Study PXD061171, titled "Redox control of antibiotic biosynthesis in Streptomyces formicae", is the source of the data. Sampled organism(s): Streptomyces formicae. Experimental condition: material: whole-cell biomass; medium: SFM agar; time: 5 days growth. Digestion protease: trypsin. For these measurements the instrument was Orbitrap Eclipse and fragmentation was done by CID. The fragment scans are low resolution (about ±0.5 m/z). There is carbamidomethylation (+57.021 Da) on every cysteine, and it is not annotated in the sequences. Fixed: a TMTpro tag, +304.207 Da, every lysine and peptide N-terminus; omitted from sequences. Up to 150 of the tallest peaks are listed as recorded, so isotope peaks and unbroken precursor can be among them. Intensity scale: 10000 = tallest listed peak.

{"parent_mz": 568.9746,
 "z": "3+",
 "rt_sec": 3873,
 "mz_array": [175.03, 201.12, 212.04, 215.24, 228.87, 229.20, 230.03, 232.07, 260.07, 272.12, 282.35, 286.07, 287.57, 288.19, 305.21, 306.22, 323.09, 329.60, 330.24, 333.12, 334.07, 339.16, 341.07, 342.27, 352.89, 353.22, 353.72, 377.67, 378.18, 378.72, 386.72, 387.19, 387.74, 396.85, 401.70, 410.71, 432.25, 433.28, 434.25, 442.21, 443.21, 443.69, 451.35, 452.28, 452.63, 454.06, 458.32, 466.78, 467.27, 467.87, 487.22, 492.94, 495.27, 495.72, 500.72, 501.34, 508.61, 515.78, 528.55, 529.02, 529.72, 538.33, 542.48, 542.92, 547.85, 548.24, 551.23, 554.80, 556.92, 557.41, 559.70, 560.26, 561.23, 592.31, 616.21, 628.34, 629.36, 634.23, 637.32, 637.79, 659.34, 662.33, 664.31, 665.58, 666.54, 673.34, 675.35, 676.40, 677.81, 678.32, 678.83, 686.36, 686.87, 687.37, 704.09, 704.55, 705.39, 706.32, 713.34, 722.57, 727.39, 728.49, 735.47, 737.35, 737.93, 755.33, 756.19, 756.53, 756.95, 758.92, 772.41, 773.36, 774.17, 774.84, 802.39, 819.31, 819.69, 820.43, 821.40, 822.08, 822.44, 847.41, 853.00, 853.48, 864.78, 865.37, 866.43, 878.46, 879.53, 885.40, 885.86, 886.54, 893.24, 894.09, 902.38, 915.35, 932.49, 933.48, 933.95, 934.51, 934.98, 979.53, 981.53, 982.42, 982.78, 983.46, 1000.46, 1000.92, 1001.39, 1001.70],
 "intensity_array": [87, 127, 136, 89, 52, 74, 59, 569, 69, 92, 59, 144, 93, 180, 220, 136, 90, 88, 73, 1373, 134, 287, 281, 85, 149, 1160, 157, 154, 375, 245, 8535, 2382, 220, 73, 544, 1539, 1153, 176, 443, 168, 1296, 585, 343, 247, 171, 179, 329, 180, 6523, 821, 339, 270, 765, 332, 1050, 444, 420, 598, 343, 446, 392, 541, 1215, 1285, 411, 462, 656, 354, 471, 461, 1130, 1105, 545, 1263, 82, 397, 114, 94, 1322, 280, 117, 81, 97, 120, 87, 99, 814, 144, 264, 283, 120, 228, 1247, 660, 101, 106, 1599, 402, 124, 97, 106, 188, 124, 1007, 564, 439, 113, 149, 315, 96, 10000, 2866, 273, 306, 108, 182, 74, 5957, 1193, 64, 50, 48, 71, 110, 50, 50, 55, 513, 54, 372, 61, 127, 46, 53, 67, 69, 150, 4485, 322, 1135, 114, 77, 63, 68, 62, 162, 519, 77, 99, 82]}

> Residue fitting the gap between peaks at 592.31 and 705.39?
The distance between the peaks is 113.08, which fits the residue mass of leucine or isoleucine (L/I), 113.08.

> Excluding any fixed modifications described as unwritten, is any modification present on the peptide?
No reportable modification.

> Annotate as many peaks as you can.
232.07 y2, 333.12 y3, 432.25 y4, 675.35 y6, 772.41 y7, 386.72 y7++, 885.40 y8, 443.21 y8++, 1000.46 y9, 500.72 y9++, 557.41 y10++, 434.25 b1, 592.31 b3, 705.39 b4, 353.22 b4++, 820.43 b5, 410.71 b5++, 933.48 b6, 467.27 b6++, 515.78 b7++, 637.32 b9++, 686.87 b10++, 737.35 b11++, 433.28 y4 M+1, 676.40 y6 M+1, 706.32 b4 M+1, 773.36 y7 M+1, 821.40 b5 M+1

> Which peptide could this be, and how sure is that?
- ETGIDLPNEVTGR, probability 99%

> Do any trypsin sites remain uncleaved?
Missed sites: 0.

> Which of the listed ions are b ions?
b1, b3, b4, b5, b6, b7, b9, b10 and b11.